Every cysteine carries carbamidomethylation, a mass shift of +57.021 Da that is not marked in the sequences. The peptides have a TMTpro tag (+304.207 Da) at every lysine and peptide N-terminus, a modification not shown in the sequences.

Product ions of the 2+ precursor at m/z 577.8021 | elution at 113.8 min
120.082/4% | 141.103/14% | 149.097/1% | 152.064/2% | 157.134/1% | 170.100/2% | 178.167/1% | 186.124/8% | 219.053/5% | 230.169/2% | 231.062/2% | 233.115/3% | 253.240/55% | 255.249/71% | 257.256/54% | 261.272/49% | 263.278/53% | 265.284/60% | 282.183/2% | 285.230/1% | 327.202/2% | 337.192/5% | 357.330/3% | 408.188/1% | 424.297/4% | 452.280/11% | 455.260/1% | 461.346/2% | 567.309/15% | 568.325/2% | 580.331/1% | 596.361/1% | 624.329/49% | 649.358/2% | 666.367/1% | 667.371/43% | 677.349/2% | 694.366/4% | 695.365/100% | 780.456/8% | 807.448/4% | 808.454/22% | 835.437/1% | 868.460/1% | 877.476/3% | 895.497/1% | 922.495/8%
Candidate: FDGALNVD
Confidence: 98%
PTMs: only the fixed ones
Molecular formula: C45[13C]7H80N10[15N]2O17
Theoretical neutral mass: 1153.5940 Da
Precursor error: -3.8 ppm
Matched intensity: 39%
Bonds covered: 6 of 7
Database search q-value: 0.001
Precursor neutral mass: 1153.590 Da
Termini: one end was not made by the enzyme
Order taken from the database: V7-D8
Fragment assignments: 233.115 is y2; 452.280 is b1; 567.309 is b2; 624.329 is b3; 695.365 is b4; 808.454 is b5; 922.495 is b6; 677.349 is b4-H2O; 667.371 is a4; 780.456 is a5; 327.202 is internal LNV; 120.082 is immonium F

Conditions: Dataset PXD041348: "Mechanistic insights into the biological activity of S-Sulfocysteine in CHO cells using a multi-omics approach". This sample is of Cricetulus griseus origin. Conditions of this sample: run type: fraction series; strain: CHO-K1 GS; material: cells; extract: tryptic peptides, high pH reversed-phase fraction; fraction: fraction 1. For digestion, trypsin was used. Spectra from timsTOF Pro.